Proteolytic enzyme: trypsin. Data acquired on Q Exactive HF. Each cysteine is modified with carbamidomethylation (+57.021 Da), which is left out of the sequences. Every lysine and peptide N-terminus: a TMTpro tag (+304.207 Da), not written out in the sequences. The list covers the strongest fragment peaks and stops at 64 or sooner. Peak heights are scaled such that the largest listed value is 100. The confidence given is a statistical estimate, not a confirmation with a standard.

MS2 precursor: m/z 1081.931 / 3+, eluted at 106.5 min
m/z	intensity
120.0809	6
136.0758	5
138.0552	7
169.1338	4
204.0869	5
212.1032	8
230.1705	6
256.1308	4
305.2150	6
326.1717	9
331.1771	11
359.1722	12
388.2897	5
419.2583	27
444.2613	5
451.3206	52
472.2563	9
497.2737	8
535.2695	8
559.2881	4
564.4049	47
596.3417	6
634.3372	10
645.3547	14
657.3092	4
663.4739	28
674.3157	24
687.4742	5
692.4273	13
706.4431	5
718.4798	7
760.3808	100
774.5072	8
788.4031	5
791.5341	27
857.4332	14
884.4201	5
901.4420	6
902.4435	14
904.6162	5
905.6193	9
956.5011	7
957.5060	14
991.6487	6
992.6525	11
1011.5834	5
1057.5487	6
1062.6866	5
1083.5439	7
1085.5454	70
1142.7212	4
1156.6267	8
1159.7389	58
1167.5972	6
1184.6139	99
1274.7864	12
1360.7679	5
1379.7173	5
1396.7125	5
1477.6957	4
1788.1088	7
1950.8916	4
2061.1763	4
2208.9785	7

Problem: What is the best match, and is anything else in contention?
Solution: NPEDPVEVPGGFLSDLNPASLQVIK
Match confidence: confident, 99%

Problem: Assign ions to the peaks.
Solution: 120.08 (F immonium), 212.10 (int(NP)), 256.13 (int(PAS)), 305.22 (whole tag), 326.17 (int(PVE)), 359.17 (int(PGGF)), 419.26 (b1), 451.32 (y1), 472.26 (int(PGGFL)), 497.27 (int(PASLQ)), 559.29 (int(PGGFLS)), 564.40 (y2), 596.34 (int(PASLQV)), 645.35 (b3), 663.47 (y3), 760.38 (b4), 774.51 (y4-NH3), 791.53 (y4), 857.43 (b5), 904.62 (y5), 956.50 (b6), 991.65 (y6), 1057.55 (a7), 1062.69 (y7), 1085.55 (b7), 1142.72 (y8-NH3), 1156.63 (a8), 1159.74 (y8), 1167.60 (b8-NH3), 1184.61 (b8)

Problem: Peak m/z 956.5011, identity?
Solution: That's b6 at m/z 956.5011, in other words the first 6 residues (NPEDPV), charge 1+.